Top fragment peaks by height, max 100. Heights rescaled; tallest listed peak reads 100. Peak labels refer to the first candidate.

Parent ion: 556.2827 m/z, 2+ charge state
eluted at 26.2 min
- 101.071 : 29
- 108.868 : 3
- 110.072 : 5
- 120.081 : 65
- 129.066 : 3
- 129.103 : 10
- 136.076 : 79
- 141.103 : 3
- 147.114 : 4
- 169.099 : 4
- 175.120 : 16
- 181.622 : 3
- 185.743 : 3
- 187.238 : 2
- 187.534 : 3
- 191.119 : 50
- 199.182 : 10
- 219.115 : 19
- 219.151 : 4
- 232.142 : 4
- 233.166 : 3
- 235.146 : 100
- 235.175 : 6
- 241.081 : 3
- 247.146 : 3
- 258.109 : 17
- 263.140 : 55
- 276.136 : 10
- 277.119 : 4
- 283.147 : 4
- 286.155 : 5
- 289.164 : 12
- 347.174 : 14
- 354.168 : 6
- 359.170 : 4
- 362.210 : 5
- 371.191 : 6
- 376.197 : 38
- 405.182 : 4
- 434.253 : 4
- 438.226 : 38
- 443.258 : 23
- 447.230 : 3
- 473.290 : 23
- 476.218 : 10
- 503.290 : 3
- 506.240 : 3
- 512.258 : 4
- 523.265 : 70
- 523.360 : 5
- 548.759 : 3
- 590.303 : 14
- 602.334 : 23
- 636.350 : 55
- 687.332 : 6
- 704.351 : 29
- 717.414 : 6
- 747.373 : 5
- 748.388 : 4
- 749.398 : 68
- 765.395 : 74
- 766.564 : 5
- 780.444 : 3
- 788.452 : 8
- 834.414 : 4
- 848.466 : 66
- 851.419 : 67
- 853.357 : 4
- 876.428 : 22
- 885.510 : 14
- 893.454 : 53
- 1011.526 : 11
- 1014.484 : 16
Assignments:
y7: 765.395
y5: 523.265
imm(F): 120.081
y6: 636.350
y8: 893.454
a2: 191.119
y4: 376.197
y8-H2O++: 438.226
imm(Q): 101.071
y8-NH3: 876.428
b2: 219.115
int(QE): 258.109
y1: 175.120
b3: 347.174
y3: 289.164
b4: 476.218
int(FQ): 276.136
y4-NH3: 359.170
int(FQE): 405.182
y2: 232.142
y5-NH3: 506.240
y8++: 447.230
Leading candidate: AFQELFSGGR
P(correct): 0.99
Also possible: none in contention
PTMs: none | Precursor error: +4.5 ppm | Intensity explained: 45% | Bond coverage: 8 of 9 | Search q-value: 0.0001 | Protein match: Chromosome partition protein Smc (smc, A0A8S0WHI2) | Precursor neutral mass: 1110.551 Da | Order not shown by the fragments: A1-F2
Probably co-isolated: VYVFEGLQR (2+), giving b2 263.140, b3 362.210, y4 473.290, y5 602.334, y6 749.398, y7 848.466, y8 1011.526

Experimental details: Sample origin: Acididesulfobacillus acetoxydans. Digestion was done with trypsin. Instrument: Orbitrap Exploris 480 (fragmentation by HCD).